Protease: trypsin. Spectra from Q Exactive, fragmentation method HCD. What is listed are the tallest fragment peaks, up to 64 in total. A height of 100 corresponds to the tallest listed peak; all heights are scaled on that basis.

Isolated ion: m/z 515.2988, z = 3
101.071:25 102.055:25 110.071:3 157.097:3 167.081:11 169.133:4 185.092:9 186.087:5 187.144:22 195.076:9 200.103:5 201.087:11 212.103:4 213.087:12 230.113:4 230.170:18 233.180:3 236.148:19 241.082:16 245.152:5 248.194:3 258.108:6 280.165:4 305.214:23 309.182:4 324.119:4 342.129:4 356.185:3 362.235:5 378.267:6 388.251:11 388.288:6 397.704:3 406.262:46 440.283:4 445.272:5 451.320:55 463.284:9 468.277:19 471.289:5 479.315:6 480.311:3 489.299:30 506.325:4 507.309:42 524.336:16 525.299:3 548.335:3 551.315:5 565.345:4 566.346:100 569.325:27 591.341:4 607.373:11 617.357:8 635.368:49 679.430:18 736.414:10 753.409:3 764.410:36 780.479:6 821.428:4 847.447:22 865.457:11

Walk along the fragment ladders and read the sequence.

A precursor at m/z 515.2988 with charge 3+ means a neutral mass of 1542.875 Da.

From a start of water plus a proton (19.018), the y ions read from the C-terminal end:
y1 451.320: +432.302 = K(+304.21)
y2 566.346: +115.026 = D
y3 679.430: +113.084 = L/I
y4 780.479: +101.049 = T
Difference between MH+ and the last y ion: 763.40 = an unassigned stretch

Reading from the N-terminal end, the b series starts at a proton (1.007):
b1 406.262: +405.255 = T with the terminal +304.21
b2 507.309: +101.047 = T
b3 635.368: +128.059 = Q
b4 764.410: +129.042 = E
b5 865.457: +101.047 = T
What is left from the last b ion to MH+ less water: 660.41 = an unassigned stretch

Peptide: [TMTpro]-TTQETIDK[TMTpro] | calculated mass: 1542.875 Da. The masses do not tell L from I, so that choice is not read from the ladders.

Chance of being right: 99%
Ion assignments: 101.071 (immonium Q); 102.055 (immonium E); 212.103 (int TQ-H2O); 230.113 (int TQ); 258.108 (int QE); 305.214 (intact tag); 378.267 (a1); 406.262 (b1); 451.320 (y1); 479.315 (a2); 489.299 (b2-H2O); 507.309 (b2); 548.335 (y2-H2O); 566.346 (y2); 607.373 (a3); 617.357 (b3-H2O); 635.368 (b3); 679.430 (y3); 736.414 (a4); 764.410 (b4); 780.479 (y4); 847.447 (b5-H2O); 865.457 (b5)